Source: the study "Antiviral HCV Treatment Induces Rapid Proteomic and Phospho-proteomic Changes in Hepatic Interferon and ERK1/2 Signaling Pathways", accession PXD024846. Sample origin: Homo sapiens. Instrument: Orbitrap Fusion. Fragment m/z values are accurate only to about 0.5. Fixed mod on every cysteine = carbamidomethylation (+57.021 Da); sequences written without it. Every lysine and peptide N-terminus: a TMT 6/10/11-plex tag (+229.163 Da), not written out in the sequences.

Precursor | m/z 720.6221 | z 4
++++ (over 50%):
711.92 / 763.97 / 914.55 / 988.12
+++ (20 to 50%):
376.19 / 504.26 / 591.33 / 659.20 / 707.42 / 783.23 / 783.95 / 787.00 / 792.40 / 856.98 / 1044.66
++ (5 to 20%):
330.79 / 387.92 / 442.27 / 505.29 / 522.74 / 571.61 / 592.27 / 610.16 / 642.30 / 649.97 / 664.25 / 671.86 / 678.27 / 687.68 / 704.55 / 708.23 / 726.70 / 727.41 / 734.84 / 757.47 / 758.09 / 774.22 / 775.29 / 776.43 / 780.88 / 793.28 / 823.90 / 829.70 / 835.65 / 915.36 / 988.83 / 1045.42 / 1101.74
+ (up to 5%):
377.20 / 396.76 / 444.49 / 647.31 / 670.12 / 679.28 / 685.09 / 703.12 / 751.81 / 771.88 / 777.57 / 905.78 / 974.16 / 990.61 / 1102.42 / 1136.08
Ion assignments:
376.19 y1 +K
504.26 y2 +Q
591.33 y3 +S
678.27 y4 +S
792.40 y5 +N
396.76 y5^2+
783.23 b9^2+
856.98 b10^2+ +F
914.55 b11^2+ +D
988.12 b12^2+ +F
1044.66 b13^2+ +L
1101.74 b14^2+ +N
734.84 b9-H3PO4^2+
442.27 b3^2+ or b4-H3PO4^2+
775.29 y5-NH3 or b9-NH3^2+
377.20 y1 iso1
505.29 y2 iso1
592.27 y3 iso1
679.28 y4 iso1
793.28 y5 iso1
First choice: KS[Phospho]EPDDELLFDFLNSSQK
Match confidence: 99%
Elemental formula: C117[13C]12H203N25[15N]3O43P
Explained intensity: 41%
From protein: Golgin subfamily A member 5 (GOLGA5, Q8TBA6)
Location: 115-132
Taxon: Homo sapiens
Neutral mass: 2878.459 Da
Order taken from the database: K1-L9